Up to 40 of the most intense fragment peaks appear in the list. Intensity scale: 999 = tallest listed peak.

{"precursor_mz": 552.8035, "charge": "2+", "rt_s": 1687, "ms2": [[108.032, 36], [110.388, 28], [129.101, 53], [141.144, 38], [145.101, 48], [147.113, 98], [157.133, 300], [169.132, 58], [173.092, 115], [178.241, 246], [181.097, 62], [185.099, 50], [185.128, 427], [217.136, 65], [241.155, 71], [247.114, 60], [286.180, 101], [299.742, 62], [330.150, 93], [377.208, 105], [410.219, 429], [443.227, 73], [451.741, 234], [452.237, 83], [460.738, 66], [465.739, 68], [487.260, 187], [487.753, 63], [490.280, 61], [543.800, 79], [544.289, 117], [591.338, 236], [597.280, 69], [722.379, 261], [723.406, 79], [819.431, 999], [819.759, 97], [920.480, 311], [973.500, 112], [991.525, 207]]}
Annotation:
147.113 → y1 +K
377.208 → y3 +TE
490.280 → y4 +L
591.338 → y5 +T
722.379 → y6 +M
819.431 → y7 +P
410.219 → y7++
920.480 → y8 +T
460.738 → y8++
991.525 → y9 +A
185.128 → b2 +IA
286.180 → b3 +T
129.101 → y1-H2O
451.741 → y8-H2O++
452.237 → y8-NH3++
973.500 → y9-H2O
487.260 → y9-H2O++
487.753 → y9-NH3++
157.133 → a2
543.800 → p-H2O++
544.289 → p-NH3++
173.092 → int. AT
330.150 → int. TPM
Proposed sequence: IATPMTLTEK, 99%
Modified residues: none | Molecular formula: C48H85N11O16S | Monoisotopic mass: 1103.5896 Da | Backbone bonds with an ion: 8 of 9 | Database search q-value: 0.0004

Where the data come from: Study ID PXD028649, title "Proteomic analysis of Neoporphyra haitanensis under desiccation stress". This one is from Pyropia haitanensis. Freeze-dried thalli lysed in SDT buffer, acetone-precipitated, trypsin-digested, desalted; peptides fractionated and analysed by nano-LC (Easy-nLC 1200, PepMap C18) MS/MS on an Orbitrap Fusion Lumos; label-free quantification. The protease used was trypsin. These are HCD spectra acquired on Orbitrap Fusion Lumos.